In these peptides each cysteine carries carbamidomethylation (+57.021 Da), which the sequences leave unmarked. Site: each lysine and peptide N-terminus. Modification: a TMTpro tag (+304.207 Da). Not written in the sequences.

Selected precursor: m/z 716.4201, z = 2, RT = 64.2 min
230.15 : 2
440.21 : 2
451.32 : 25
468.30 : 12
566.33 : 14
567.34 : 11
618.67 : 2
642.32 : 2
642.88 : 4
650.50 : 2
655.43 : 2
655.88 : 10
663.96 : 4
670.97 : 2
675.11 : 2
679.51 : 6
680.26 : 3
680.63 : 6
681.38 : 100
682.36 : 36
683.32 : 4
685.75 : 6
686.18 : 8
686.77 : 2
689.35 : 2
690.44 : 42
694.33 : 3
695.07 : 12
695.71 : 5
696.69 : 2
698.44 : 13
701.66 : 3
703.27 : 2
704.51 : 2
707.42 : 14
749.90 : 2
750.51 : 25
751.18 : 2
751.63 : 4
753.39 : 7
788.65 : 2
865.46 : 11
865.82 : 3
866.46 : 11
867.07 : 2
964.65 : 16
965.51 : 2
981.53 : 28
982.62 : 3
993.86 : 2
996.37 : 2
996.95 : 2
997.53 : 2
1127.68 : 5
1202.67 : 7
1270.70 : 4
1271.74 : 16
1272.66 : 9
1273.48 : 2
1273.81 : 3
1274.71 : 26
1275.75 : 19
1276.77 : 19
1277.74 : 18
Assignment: YVDAIDK
Probability: 99%
PTMs: only the fixed ones
Theoretical neutral mass: 1430.8266 Da
Error: -0.7 ppm
Explained intensity: 28%
Neutral mass: 1430.826 Da
Order taken from the database: none
Peaks accounted for: 981.53 is b6, 451.32 is y1, 750.51 is y4, 964.65 is y6, 566.33 is y2, 707.42 is parent-H2O++, 468.30 is b1, 567.34 is b2, 865.46 is y5, 753.39 is b4, 679.51 is y3, 982.62 is b6 iso1, 965.51 is y6 iso1

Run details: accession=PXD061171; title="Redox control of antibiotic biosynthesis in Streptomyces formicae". The sample was prepared from Streptomyces formicae. The sample: material: whole-cell biomass; medium: SFM agar; time: 5 days growth. Peptides were generated by digestion with trypsin. MS2 spectra: CID, acquired on Orbitrap Eclipse. Fragment m/z values are accurate only to about 0.5.